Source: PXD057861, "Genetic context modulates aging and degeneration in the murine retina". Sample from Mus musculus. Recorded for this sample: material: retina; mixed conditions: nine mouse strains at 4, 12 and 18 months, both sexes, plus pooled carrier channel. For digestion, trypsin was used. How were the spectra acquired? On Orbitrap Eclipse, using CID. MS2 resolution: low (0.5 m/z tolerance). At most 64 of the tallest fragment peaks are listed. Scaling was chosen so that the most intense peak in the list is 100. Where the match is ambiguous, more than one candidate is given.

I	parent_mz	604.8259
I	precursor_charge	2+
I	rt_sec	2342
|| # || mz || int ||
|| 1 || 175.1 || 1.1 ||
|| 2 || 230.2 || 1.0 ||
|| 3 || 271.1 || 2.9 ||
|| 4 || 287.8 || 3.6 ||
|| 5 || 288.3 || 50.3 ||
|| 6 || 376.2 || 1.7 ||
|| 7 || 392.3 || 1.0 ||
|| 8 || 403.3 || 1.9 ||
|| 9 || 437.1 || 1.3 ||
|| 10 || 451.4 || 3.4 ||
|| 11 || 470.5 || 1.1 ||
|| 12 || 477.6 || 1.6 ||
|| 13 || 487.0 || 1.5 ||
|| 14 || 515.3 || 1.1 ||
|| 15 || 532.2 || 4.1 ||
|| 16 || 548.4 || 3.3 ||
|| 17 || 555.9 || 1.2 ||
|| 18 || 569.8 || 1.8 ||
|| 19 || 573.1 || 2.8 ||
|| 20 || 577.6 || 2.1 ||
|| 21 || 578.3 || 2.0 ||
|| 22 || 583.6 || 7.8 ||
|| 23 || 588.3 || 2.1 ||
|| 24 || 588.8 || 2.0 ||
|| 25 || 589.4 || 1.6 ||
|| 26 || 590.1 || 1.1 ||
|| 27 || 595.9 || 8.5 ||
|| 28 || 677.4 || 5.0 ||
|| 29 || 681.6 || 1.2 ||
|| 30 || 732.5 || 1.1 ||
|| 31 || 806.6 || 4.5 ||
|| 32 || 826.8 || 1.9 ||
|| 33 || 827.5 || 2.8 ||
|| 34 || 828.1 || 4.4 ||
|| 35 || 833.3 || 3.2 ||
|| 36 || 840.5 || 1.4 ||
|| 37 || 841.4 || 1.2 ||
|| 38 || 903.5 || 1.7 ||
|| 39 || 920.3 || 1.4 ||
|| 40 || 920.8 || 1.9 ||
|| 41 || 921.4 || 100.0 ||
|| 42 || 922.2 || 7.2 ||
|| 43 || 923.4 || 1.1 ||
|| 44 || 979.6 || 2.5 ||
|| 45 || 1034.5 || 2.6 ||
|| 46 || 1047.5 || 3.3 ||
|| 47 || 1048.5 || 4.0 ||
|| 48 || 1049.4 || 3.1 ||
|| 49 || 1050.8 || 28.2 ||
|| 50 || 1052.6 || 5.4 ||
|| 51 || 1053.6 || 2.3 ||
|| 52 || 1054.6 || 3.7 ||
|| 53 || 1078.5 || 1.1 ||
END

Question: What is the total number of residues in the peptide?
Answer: Length: 8 residues.

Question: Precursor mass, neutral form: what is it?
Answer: 1207.637 Da, calculated as (m/z − 1.00728) × 2.

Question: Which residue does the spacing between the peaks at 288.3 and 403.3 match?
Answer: Spacing 115.0 -> aspartate (D), residue mass 115.0.

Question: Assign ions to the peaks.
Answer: 175.1 [y1]; 288.3 [y2]; 403.3 [y3]; 532.2 [y4]; 833.3 [y7]; 548.4 [b3]; 677.4 [b4]; 921.4 [b6]; 1034.5 [b7]; 271.1 [y2-NH3]; 595.9 [p-H2O++]; 922.2 [b6 M+1]

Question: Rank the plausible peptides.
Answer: {"(tmtpro)-ATAEEDLR": 0.99}

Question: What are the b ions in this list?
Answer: b3, b4, b6 and b7.

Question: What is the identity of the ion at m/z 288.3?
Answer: The ion at m/z 288.3 is y2, corresponding to the last 2 residues (LR), charge 1+.

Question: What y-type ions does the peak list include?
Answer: y1, y2, y3, y4 and y7.

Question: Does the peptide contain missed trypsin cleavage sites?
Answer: None.